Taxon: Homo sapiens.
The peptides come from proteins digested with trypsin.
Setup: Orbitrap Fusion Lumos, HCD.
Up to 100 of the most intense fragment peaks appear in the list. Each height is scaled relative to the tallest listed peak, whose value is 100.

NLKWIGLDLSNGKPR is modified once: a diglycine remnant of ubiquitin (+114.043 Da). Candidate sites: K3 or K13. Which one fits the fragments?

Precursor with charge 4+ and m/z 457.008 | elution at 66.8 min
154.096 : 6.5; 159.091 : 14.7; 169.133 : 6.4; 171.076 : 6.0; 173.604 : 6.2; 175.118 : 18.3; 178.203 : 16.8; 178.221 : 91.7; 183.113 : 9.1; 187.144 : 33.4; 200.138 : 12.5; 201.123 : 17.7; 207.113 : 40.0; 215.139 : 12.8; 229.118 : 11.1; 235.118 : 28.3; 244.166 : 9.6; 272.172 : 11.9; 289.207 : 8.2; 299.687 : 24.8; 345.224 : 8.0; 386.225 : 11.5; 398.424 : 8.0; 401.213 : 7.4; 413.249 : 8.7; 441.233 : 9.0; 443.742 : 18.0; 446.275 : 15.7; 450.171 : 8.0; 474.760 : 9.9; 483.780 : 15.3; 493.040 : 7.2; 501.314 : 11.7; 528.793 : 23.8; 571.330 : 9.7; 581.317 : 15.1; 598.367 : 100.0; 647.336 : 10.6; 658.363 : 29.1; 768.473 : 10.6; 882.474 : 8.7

The site is K3: NLK(+114.04)WIGLDLSNGKPR. What is seen for y8++ at 443.742, y10++ at 528.793 and y6 at 658.363 fits K3 and does not fit K13.

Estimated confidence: almost certain, 99%
Explained peaks:
175.118	y1
272.172	y2
571.330	y5
658.363	y6
386.225	y7++
443.742	y8++
528.793	y10++
200.138	a2
159.091	immonium W